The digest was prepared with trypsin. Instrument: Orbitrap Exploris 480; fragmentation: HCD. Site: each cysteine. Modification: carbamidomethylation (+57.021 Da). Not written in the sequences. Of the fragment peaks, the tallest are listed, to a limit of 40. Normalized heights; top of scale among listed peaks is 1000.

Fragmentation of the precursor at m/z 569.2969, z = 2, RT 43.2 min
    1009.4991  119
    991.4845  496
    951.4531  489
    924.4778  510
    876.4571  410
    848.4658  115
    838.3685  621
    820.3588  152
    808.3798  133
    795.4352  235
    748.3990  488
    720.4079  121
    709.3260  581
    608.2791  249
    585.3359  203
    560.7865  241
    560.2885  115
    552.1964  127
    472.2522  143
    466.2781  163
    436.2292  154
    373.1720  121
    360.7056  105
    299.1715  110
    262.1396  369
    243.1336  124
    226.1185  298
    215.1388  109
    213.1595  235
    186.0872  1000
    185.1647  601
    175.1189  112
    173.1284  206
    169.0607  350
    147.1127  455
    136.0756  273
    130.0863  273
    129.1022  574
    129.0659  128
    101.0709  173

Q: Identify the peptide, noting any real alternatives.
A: SIRDLYQDK
Confidence: 0.99

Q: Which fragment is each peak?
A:
y1-H2O 129.1022
b8 991.4845
b6 748.3990
y1 147.1127
b7 876.4571
y2 262.1396
y1-NH3 130.0863
Y immonium 136.0756
p-NH3^2 560.7865
a2 173.1284
b5 585.3359
Q immonium 101.0709
b4 472.2522
y3-NH3 373.1720
a6 720.4079
a7 848.4658
p-H2O^2 560.2885
Apparently also in the isolation window: GQIETGDNFR (2+), giving y1 175.1189, b2 186.0872, b3 299.1715, y3 436.2292, y5 608.2791, y6 709.3260, y7 838.3685, y8 951.4531